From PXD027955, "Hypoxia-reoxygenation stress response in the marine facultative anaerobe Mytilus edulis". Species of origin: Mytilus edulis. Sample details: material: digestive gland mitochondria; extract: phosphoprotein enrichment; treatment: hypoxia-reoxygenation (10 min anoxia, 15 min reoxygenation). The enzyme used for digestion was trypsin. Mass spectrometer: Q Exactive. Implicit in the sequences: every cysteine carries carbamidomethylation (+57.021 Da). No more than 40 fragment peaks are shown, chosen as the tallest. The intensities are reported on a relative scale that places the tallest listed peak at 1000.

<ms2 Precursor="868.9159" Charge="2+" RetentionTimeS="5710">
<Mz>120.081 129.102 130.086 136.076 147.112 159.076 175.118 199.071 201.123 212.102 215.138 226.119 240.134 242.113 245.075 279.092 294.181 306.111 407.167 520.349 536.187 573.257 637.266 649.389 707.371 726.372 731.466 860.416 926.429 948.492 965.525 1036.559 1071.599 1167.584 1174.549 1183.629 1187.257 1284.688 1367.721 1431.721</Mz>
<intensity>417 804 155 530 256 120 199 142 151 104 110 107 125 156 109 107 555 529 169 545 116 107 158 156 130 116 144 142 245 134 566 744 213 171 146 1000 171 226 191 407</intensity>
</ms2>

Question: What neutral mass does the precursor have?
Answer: That works out to 1735.817 Da: (m/z − 1.00728) × 2.

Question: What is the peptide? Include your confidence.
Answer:
#1 TGM(ox)M(ox)TFATNTELLFK 99%

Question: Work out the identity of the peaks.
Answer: imm F 120.081, y1-H2O 129.102, y1-NH3 130.086, y1 147.112, b2 159.076, b3-CH4SO 242.113, y2 294.181, b3 306.111, y4 520.349, b5-H2O 536.187, b6-CH4SO 637.266, y5 649.389, y8-NH3 948.492, y8 965.525, y9 1036.559, y10 1183.629, y11 1284.688, y12-CH4SO 1367.721, y12 1431.721